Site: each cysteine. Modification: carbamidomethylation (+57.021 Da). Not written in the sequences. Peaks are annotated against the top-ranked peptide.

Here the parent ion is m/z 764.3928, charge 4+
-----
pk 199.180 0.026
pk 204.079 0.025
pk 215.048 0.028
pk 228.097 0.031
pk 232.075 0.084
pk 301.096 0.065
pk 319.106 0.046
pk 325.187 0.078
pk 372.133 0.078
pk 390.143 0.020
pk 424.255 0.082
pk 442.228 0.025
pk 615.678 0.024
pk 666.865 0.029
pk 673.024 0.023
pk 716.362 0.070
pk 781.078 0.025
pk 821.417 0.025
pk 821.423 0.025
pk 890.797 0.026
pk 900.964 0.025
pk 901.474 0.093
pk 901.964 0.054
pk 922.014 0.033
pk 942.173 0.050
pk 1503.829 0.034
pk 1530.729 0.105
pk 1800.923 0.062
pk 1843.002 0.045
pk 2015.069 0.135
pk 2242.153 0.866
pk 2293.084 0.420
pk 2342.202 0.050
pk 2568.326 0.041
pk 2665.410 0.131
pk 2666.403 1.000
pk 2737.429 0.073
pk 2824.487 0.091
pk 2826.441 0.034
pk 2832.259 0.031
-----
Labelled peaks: y16 = 1800.923; y16++ = 900.964; y20 = 2242.153; y21+++ +V = 781.078; y24 +GGL = 2568.326; y25 +P = 2665.410; b2 +AC = 232.075; b3 +S = 319.106; b4 +A = 390.143; b3-H2O = 301.096; b4-H2O = 372.133; a2 = 204.079; int. PGGL = 325.187; int. PGGLV = 424.255; int. PSEK = 442.228
Top candidate: ACSAPGGLVPSEKPPMMPQAQPAIPRPNR (90%)
Modified residues: only the fixed ones
Formula: C131H216N40O38S3
Monoisotopic mass: 3053.5361 Da
Mass error: +1.9 ppm
Share of listed intensity explained: 39%
Cleavages seen: 7 of 28
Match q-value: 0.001
Source protein: Phospholipid transfer protein C2CD2L (C2CD2L, O14523)
Location: 259-287
Precursor neutral mass: 3053.542 Da
Order not shown by the fragments: A1-C2, G6-L8, P10-K13, P14-R29

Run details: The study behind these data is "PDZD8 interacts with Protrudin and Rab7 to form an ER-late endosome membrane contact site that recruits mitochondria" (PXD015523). The sample material stems from Homo sapiens. Sample details: strain: HCT116; material: cells; treatment: DSP crosslinking; extract: immunoprecipitation, on-bead tryptic digest. The proteins had been digested by trypsin. Run on Q Exactive Plus. The peak lists were processed by MaxQuant, which moves fragments of known charge to their 1+ m/z.